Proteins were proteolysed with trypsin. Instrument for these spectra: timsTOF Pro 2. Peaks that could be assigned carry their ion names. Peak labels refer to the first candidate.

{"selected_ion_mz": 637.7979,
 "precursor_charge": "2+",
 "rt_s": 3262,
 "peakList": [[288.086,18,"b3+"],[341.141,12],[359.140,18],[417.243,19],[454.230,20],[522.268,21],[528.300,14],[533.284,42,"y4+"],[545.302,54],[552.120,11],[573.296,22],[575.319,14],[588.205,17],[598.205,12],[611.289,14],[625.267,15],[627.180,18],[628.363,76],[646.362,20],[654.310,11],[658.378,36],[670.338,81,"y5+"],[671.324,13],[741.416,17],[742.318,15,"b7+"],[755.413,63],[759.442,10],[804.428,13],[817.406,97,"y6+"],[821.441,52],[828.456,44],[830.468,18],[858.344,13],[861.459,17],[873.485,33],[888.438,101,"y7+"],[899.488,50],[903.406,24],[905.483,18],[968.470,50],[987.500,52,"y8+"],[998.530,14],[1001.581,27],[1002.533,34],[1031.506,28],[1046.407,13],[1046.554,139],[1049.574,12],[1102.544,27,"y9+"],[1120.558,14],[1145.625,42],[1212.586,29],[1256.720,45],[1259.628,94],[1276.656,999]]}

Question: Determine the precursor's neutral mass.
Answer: 1273.581 Da; that is (m/z − 1.00728) times 2.

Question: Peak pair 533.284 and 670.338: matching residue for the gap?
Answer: Spacing 137.054 -> histidine (H), residue mass 137.059.

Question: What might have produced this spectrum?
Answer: GN(deam)DVAFHFNPR
Confidence: good, 95%

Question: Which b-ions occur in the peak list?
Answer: b3 and b7.

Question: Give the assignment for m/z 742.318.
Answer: The ion b7+ accounts for m/z 742.318: the first 7 residues (GNDVAFH), charge 1+.

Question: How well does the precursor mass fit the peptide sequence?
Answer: Calculated m/z: 637.7993; error: -2.1 ppm.

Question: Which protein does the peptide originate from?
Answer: Galectin-3 (LGALS3, P17931), residues 152 to 162.